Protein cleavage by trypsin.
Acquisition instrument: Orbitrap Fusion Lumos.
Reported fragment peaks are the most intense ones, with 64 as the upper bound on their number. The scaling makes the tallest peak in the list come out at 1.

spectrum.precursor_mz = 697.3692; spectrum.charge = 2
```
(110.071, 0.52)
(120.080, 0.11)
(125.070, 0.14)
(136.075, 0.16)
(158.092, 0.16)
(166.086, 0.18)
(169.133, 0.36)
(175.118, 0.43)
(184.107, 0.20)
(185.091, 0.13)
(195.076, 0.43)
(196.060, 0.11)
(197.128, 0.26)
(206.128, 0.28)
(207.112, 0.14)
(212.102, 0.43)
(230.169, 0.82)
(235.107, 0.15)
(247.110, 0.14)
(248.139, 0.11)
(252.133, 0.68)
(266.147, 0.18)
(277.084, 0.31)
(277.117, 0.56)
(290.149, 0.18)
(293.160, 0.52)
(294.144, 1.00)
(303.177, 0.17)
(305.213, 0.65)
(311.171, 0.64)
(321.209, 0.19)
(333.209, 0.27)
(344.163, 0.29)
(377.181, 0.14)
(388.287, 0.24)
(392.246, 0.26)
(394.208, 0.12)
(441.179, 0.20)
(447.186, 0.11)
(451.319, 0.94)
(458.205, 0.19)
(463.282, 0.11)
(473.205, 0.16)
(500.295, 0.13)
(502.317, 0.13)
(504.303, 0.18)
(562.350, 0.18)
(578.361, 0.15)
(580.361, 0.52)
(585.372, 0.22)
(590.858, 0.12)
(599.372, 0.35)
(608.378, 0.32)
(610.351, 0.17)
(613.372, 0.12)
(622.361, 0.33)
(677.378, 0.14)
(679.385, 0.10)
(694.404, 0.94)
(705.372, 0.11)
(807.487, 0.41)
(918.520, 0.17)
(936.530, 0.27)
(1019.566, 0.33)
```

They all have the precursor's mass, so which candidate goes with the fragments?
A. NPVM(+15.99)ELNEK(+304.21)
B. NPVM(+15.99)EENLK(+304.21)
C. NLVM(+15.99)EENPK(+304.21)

Answer: A

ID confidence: 99%
Annotated peaks:
a2	184.107
b2-NH3	195.076
b2	212.102
b3-H2O	293.160
b3-NH3	294.144
cleaved tag	305.213
b3	311.171
int. PVM(+15.99)	344.163
b4-CH4SO	394.208
b4-NH3	441.179
y1	451.319
b4	458.205
int. PVM(+15.99)E	473.205
y2-H2O	562.350
y2	580.361
y3-NH3	677.378
y3	694.404
y4	807.487
y5-H2O	918.520
y5	936.530
y6-CH4SO	1019.566